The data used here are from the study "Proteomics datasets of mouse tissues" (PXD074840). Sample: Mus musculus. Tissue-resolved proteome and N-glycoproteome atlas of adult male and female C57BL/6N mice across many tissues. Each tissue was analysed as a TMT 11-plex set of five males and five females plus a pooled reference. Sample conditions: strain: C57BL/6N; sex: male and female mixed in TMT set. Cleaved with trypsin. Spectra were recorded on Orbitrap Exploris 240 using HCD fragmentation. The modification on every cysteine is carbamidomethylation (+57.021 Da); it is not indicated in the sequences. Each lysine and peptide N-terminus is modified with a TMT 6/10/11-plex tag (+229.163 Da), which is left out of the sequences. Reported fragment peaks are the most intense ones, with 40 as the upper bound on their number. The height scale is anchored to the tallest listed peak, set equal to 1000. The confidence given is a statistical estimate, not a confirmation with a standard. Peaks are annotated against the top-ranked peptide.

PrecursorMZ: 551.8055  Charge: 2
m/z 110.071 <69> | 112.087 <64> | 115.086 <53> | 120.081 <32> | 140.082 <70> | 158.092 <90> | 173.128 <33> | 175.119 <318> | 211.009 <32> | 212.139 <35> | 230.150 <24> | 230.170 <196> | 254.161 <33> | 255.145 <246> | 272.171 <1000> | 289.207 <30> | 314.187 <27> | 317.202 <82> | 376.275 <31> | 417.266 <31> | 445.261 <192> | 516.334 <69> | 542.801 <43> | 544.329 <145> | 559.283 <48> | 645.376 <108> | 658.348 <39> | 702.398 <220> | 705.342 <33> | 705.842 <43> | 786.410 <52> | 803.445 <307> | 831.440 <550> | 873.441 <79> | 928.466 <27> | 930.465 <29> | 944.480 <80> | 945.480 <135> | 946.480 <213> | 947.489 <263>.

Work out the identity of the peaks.
175.119  y1 +R
272.171  y2 +P
559.283  y5 +TGE
658.348  y6 +V
786.410  y7 +Q
317.202  b1 +S
445.261  b2 +Q
544.329  b3 +V
645.376  b4 +T
702.398  b5 +G
831.440  b6 +E
158.092  y1-NH3
254.161  y2-H2O
255.145  y2-NH3
289.207  a1
417.266  a2
516.334  a3
803.445  a6
542.801  prec-H2O++
112.087  imm(R-NH3)
230.170  tag ion

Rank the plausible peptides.
SQVTGEPR
Certainty: 99%
Other candidates: none found

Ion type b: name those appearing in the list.
b1, b2, b3, b4, b5 and b6.

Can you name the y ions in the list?
y1, y2, y5, y6 and y7.

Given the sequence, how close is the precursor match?
m/z calculated: 551.8063. Resulting error: -1.5 ppm.

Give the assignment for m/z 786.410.
The signal at m/z 786.410 is annotated y7: the last 7 residues (QVTGEPR), charge 1+.